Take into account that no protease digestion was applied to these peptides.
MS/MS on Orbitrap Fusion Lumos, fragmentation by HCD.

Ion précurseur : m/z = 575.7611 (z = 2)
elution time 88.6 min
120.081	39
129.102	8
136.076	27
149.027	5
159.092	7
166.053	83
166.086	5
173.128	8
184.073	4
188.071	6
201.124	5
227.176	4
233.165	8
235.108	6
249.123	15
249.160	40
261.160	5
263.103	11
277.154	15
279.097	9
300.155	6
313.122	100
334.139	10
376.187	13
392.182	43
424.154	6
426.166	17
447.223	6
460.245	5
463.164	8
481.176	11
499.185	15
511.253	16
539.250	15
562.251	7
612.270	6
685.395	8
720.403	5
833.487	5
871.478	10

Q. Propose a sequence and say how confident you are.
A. IYDFIGEFM[+15.9949]
ID confidence: 99%

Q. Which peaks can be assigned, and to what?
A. 313.122 is y2+ | 166.053 is y1+ | 392.182 is b3+ | 249.160 is a2+ | 120.081 is Imm-F | 136.076 is Imm-Y | 426.166 is internal YDF | 511.253 is a4+ | 249.123 is y2-CH4SO+ | 277.154 is b2+ | 499.185 is y4+ | 539.250 is b4+ | 376.187 is internal DFI | 481.176 is y4-H2O+ | 263.103 is internal DF | 334.139 is internal GEF | 279.097 is internal YD | 233.165 is internal FI-CO | 612.270 is y5+ | 424.154 is y3-H2O+ | 300.155 is internal IGE | 447.223 is internal FIGE | 235.108 is internal DF-CO | 261.160 is internal FI

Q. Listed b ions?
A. b2, b3 and b4.

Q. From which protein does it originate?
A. BOS complex subunit TMEM147 (TMEM147, Q9BVK8), residues 64 to 72.